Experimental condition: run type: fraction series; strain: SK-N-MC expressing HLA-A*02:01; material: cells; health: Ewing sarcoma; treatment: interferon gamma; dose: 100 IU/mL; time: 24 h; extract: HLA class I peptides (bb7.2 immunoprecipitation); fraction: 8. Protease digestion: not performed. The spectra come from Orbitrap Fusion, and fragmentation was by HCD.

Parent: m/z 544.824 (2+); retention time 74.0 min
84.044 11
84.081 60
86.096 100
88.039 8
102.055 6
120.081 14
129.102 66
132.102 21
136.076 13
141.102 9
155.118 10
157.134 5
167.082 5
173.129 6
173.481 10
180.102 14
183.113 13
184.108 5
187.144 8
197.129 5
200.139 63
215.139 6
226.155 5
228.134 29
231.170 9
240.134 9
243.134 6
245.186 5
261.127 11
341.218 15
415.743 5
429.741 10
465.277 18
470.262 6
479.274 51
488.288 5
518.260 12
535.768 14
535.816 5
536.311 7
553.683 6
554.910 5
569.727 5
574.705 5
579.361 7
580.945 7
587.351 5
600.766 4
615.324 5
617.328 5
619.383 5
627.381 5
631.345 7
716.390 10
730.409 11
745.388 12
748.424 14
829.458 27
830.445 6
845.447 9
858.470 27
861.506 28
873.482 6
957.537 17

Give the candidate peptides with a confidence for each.
NLLEKM[+15.9949]LVL, very strong

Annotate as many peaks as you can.
Imm-E-H2O = 84.044, Imm-K-NH3 = 84.081, Imm-L/I = 86.096, Imm-E = 102.055, y1 = 132.102, a2 = 200.139, LE-CO internal = 215.139, b2 = 228.134, y2 = 231.170, LE internal = 243.134, M[+15.9949]L internal = 261.127, b3 = 341.218, b7++ = 429.741, b4 = 470.262, b8++ = 479.274, KM[+15.9949]LV internal = 488.288, LEKM[+15.9949] internal = 518.260, parent-H2O++ = 535.816, parent-NH3++ = 536.311, y5 = 619.383, y6-H2O = 730.409, b6 = 745.388, y6 = 748.424, b7 = 858.470, y7 = 861.506, b8 = 957.537